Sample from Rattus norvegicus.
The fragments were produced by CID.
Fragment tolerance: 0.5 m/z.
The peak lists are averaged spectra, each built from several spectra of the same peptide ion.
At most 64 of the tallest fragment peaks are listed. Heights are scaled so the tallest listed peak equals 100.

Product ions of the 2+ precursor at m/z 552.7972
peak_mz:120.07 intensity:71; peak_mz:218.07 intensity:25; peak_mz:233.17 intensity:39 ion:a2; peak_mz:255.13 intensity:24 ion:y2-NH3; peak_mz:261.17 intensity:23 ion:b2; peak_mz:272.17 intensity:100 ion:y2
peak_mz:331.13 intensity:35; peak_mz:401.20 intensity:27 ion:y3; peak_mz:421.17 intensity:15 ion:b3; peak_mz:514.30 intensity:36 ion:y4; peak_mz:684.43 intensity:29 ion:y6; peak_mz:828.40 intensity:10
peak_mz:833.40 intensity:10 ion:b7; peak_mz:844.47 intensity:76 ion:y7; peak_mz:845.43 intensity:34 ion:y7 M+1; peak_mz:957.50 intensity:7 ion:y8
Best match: FLC[Carbamidomethyl]GLLEPR - confident, 99%
Modified residues: carbamidomethylation on C3; Formula: C50H81N13O13S; Share of listed intensity explained: 75%